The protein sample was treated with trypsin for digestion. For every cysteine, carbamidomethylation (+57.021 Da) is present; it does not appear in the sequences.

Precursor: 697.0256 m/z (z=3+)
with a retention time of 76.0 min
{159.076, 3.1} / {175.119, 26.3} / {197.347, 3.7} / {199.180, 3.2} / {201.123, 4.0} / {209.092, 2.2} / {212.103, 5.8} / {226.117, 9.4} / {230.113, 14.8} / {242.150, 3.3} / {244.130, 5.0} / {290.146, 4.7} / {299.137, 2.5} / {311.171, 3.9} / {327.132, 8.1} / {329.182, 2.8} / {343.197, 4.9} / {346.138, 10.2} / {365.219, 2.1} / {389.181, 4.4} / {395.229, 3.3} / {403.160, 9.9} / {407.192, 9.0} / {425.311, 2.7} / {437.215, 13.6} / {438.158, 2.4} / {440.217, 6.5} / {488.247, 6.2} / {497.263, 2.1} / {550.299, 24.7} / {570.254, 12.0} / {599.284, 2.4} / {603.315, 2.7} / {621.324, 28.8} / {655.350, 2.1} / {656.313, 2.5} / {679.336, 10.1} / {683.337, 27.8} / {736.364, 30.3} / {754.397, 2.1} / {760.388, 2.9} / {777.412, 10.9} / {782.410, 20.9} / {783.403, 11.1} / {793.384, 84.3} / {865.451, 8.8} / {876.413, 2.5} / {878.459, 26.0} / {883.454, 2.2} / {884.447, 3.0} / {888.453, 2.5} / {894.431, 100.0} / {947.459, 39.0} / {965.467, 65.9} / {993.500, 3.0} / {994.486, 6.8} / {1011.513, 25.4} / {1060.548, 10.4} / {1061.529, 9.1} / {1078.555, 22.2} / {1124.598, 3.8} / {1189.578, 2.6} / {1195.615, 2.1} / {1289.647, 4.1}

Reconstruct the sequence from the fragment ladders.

For precursor m/z 697.0256 and charge 3+: neutral mass 2088.055 Da.

Stepping through the y ions from the C-terminus, beginning from water plus a proton (19.018):
y1 175.119: +156.101 = R
y2 290.146: +115.027 = D
y3 437.215: +147.069 = F
y4 550.299: +113.084 = L/I
y5 679.336: +129.037 = E
y6 736.364: +57.028 = G
y7 793.384: +57.020 = G
y8 894.431: +101.047 = T
y9 965.467: +71.036 = A
y10 1078.555: +113.088 = L/I
From the last y ion up to MH+: 1010.51 = a gap, left open

b series read N-terminus first; origin at a proton (1.007):
b2 244.130: +243.123 = tentatively D + K, or R + S, order unknown
b3 407.192: +163.062 = Y
b4 570.254: +163.062 = Y
b5 683.337: +113.083 = L/I
b6 782.410: +99.073 = V
b7 883.454: +101.044 = T
b8 1011.513: +128.059 = Q
b9 1124.598: +113.085 = L/I

These singly charged ions give only part of the sequence: <243.123>YYLVTQLATGGELFDR. Mass does not tell L from I, so L stands for either.

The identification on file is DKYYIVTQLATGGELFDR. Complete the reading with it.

DK accounts for the 243.123 gap (calc. 243.122).
Whole peptide: calculated 2088.053 Da, measured 2088.055.

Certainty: 99%
Fragment matches: {"y1": 175.12, "y2": 290.15, "y3": 437.22, "y4": 550.30, "y5": 679.34, "y6": 736.36, "y7": 793.38, "y8": 894.43, "y9": 965.47, "y10": 1078.56, "b2": 244.13, "b3": 407.19, "b4": 570.25, "b5": 683.34, "b6": 782.41, "b7": 883.45, "b8": 1011.51, "b9": 1124.60, "y8-H2O": 876.41, "y9-H2O": 947.46, "y10-H2O": 1060.55, "y10-NH3": 1061.53, "y11-NH3": 1189.58, "y12-H2O": 1289.65, "b2-H2O": 226.12, "b3-H2O": 389.18, "b7-H2O": 865.45, "b8-H2O": 993.50, "b8-NH3": 994.49, "int. TG": 159.08, "int. VT": 201.12, "int. TQ-H2O": 212.10, "int. TQ": 230.11, "int. QL": 242.15, "int. YY-CO": 299.14, "int. VTQ-H2O": 311.17, "int. YY": 327.13, "int. VTQ": 329.18, "int. TQL": 343.20, "int. YYI": 440.22}